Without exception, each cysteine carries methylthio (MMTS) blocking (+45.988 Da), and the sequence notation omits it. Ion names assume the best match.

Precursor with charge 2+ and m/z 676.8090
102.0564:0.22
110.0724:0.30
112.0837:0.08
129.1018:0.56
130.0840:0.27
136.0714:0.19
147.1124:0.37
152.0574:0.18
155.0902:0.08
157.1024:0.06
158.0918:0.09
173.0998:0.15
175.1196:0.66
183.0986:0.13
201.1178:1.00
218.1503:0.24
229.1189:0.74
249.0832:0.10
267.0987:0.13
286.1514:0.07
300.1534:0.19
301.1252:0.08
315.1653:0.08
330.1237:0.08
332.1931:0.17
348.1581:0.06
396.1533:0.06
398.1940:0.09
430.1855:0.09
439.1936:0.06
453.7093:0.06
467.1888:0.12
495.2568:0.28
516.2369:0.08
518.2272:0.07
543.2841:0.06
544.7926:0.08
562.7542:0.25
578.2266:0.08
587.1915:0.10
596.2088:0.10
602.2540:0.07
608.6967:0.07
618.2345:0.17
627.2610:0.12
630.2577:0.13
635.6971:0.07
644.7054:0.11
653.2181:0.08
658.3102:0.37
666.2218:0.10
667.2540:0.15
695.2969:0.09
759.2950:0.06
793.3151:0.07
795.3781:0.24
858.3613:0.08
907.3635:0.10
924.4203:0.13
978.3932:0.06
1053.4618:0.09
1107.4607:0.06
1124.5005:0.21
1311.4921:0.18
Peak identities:
* 102.0564 = imm. E
* 110.0724 = imm. H
* 129.1018 = y1-H2O
* 130.0840 = y1-NH3
* 147.1124 = y1
* 218.1503 = y2
* 229.1189 = b2
* 300.1534 = b3
* 315.1653 = y3-NH3
* 332.1931 = y3
* 348.1581 = b6 2+
* 396.1533 = internal-EEH
* 398.1940 = y6 2+
* 453.7093 = y7-H2O 2+
* 467.1888 = internal-AEEH
* 495.2568 = y4
* 518.2272 = y8-H2O 2+
* 562.7542 = y9 2+
* 658.3102 = y5
* 695.2969 = b6
* 795.3781 = y6
* 858.3613 = b7
* 924.4203 = y7
* 1053.4618 = y8
* 1107.4607 = y9-NH3
* 1124.5005 = y9
Proposed peptide: VEAEEHYYNAK
Match confidence: confident, 99%
Theoretical neutral mass: 1351.6044 Da; Precursor error: -0.7 ppm; Residues whose order the peaks leave open: V1-E2

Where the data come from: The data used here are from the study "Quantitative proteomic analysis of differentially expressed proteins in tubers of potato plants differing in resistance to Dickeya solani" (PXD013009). The analysed material came from Solanum tuberosum. Conditions of this sample: material: tuber tissue. Peptides were produced with trypsin as the protease. These spectra were measured on Q Exactive.